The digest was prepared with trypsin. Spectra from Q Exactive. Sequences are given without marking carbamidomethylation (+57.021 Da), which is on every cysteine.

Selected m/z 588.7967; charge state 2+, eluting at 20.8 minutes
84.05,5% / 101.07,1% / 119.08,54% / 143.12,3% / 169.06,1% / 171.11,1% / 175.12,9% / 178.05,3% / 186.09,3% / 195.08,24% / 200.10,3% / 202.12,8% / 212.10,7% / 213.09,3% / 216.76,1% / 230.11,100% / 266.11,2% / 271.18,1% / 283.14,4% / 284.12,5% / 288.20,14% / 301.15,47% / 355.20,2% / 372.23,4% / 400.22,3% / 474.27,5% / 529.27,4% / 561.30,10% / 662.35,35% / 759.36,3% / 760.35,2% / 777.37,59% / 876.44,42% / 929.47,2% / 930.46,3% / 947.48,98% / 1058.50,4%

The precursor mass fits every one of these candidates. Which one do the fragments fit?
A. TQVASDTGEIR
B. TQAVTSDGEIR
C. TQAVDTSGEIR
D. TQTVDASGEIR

TQAVDTSGEIR, option C. How many b and y ions match? 8 for A, 10 for B, 12 for C and 7 for D.

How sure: 0.99
Identified fragments:
84.05 imm. E-18
101.07 imm. Q
143.12 internal AV-28
171.11 internal AV
175.12 y1
200.10 internal QA
202.12 a2
212.10 b2-18
213.09 b2-17
230.11 b2
271.18 y2-17
283.14 b3-18
284.12 b3-17
288.20 y2
301.15 b3
372.23 a4
400.22 b4
474.27 y4
529.27 y10-18(2+)
561.30 y5
662.35 y6
759.36 y7-18
760.35 b8
777.37 y7
876.44 y8
929.47 y9-18
947.48 y9
1058.50 y10-17